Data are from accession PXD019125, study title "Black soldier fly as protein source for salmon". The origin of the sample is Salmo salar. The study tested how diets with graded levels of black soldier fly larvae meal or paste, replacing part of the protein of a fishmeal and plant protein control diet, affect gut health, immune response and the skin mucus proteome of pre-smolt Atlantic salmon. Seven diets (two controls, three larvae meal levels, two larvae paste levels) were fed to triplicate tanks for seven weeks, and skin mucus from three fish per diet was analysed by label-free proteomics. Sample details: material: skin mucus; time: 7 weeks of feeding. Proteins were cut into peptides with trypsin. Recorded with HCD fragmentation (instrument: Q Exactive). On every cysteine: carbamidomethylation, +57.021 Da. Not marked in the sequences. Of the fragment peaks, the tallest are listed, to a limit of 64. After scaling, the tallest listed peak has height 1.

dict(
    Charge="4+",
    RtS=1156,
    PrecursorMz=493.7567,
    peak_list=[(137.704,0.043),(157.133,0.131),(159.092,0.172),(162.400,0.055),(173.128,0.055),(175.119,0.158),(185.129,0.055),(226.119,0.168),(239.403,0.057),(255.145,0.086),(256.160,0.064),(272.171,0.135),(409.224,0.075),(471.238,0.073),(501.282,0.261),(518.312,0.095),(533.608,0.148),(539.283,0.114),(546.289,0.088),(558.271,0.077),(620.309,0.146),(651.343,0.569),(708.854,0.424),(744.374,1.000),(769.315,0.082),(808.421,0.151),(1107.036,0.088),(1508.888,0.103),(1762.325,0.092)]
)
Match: LAGDKADNWWLRHHPR
Reliability: 99%
Also possible: none found
Formula: C89H130N30O22; Bonds covered: 10 of 15; Neutral mass: 1970.998 Da
Marked peaks:
ion	m/z
a2	157.133
imm W	159.092
y1	175.119
b2	185.129
y2-NH3	255.145
y2	272.171
y7++	501.282
y12+++	539.283
y4	546.289
y15+++	620.309
y9++	651.343
y10++	708.854
y11++	744.374
y12++	808.421